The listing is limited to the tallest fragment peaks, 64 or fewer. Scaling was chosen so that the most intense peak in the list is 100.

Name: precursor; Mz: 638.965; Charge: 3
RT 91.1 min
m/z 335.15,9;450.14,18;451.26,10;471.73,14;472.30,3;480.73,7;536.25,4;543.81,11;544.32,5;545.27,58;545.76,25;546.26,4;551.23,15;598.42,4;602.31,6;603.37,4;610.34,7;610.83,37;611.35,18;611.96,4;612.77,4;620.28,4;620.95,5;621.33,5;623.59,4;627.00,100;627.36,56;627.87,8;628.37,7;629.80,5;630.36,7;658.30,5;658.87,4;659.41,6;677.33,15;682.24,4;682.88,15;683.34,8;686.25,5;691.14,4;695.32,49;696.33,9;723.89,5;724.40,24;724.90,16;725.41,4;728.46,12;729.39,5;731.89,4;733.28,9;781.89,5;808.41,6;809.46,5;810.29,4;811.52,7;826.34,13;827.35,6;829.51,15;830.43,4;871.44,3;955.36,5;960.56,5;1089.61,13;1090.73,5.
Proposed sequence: [+304.2071]-YFLTMEMGSTDC[+57.0215]R - 99%
Calculated mass: 1913.8646 Da | Cleavages seen: 8 of 12 | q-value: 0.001
Fragment matches: 335.15 (y2), 450.14 (y3), 543.81 (y9++), 545.27 (b6++), 551.23 (y4), 610.83 (b7++), 620.28 (y5-H2O), 677.33 (y6-H2O), 682.88 (b9++), 695.32 (y6), 696.33 (y6 M+1), 724.40 (y12++ or b10-H2O++), 728.46 (b3), 729.39 (b3 M+1), 733.28 (b10++), 811.52 (b4-H2O), 826.34 (y7), 827.35 (y7 M+1), 829.51 (b4), 830.43 (b4 M+1), 955.36 (y8), 960.56 (b5), 1089.61 (b6), 1090.73 (b6 M+1)

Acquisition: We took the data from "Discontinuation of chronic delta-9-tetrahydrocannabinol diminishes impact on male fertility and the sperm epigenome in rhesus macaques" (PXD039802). Organism of origin: Macaca mulatta. The sample: run type: fraction series; material: seminal fluid; mixed conditions: pre-THC, moderate THC, heavy THC and post-discontinuation samples plus pooled reference. The peptides result from digestion with trypsin. The spectra were recorded on Orbitrap Fusion. Low-resolution MS/MS; allow 0.5 m/z on fragment masses.